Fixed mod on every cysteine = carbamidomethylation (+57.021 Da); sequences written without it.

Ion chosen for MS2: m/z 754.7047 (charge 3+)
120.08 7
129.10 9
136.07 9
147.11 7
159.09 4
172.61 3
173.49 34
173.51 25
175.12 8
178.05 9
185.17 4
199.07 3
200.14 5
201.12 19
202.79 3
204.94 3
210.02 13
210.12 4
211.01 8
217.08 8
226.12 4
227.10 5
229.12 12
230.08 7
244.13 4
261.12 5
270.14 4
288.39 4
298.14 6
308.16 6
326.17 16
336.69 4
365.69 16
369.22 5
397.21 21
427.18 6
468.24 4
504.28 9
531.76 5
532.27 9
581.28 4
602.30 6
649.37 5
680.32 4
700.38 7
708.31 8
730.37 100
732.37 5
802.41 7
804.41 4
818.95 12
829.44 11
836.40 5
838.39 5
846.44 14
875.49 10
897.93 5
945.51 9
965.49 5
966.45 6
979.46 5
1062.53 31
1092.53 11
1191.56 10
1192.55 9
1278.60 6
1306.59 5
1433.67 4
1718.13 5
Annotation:
m/z 175.12: y1
m/z 504.28: y4
m/z 730.37: y6
m/z 365.69: y6^2
m/z 829.44: y7
m/z 897.93: y16^2
m/z 326.17: b3
m/z 397.21: b4
m/z 468.24: b5
m/z 1191.56: b12
m/z 1433.67: b14
m/z 244.13: y4-NH3^2
m/z 308.16: b3-H2O
m/z 369.22: a4
Sequences that fit:
1. [Gln->pyro-Glu]-QTLAATDGHVDVNQVPETLDR, high, 90%
Theoretical neutral mass: 2261.0924 Da | Matched intensity: 34% | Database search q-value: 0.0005 | Protein match: Microtubule-actin cross-linking factor 1, isoforms 1/2/3/4 (Macf1, Q9QXZ0) | Location: 3749-3769 | Measured neutral mass: 2261.092 Da

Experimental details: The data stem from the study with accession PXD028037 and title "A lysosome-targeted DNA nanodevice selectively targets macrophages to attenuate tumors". Origin (species): Mus musculus. The peptides come from proteins digested with trypsin. Data were collected with HCD fragmentation on Orbitrap Fusion Lumos.